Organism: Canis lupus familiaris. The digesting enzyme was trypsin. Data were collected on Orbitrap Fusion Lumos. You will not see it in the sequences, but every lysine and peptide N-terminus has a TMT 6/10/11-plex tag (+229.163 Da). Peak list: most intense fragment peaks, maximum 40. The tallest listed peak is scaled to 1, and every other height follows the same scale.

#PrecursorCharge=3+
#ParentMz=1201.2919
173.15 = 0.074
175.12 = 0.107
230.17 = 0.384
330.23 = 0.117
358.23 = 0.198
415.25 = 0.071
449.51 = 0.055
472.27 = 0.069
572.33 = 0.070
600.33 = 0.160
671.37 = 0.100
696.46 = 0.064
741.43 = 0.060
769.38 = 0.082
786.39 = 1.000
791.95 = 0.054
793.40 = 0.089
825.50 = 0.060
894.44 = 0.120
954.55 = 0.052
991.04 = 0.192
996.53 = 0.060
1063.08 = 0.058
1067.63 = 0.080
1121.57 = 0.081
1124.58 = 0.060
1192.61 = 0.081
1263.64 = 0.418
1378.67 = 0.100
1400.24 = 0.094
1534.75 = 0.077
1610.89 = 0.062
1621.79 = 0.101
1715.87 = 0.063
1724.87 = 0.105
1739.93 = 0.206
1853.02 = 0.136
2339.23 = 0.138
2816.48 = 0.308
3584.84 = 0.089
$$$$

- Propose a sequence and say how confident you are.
  QGGQADPLQKEELQSGVDAANITAQQYQR
Match probability: 99%

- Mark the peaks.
  175.12,y1
230.17,whole tag
330.23,a1
358.23,b1
415.25,b2
472.27,b3
572.33,a4
600.33,b4
671.37,b5
696.46,int(PLQK)
741.43,b10 2+
769.38,b6-NH3
786.39,b6
793.40,y6
825.50,int(PLQKE)
894.44,y7
954.55,int(PLQKEE)
991.04,b14 2+
996.53,b8
1063.08,b16 2+
1121.57,y9
1124.58,b9
1192.61,y10
1263.64,y11
1378.67,y12
1400.24,y23-NH3 2+
1534.75,y14
1610.89,b11
1621.79,y15
1739.93,b12
1853.02,b13
2339.23,b18
2816.48,y23